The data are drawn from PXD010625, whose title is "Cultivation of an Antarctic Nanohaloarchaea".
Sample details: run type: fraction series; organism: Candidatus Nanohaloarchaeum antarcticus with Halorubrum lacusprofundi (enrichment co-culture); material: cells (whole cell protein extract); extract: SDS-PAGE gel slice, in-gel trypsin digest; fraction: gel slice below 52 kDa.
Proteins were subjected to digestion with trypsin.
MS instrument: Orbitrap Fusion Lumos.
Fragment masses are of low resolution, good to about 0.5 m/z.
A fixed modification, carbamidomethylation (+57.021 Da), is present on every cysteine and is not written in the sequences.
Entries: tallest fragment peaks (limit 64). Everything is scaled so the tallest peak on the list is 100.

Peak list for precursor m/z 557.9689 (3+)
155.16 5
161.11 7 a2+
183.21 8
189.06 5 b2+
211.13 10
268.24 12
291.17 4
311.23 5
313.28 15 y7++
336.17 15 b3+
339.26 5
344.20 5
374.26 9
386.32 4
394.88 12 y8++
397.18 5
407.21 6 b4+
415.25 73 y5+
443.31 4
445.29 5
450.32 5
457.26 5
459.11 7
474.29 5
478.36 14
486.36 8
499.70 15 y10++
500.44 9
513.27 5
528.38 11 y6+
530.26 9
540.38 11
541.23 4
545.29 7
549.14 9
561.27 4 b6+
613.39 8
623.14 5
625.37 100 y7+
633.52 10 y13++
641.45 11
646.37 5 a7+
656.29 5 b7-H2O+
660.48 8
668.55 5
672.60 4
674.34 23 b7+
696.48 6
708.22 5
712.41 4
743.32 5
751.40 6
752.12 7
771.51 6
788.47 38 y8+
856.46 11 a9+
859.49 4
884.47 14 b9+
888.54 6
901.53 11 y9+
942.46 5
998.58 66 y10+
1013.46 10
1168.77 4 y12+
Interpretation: GMFAPGLPLYPLPGGGK (confident)
Mods: none; Molecular formula: C80H122N18O19S; Explained intensity: 61%; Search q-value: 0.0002; Precursor neutral mass: 1670.885 Da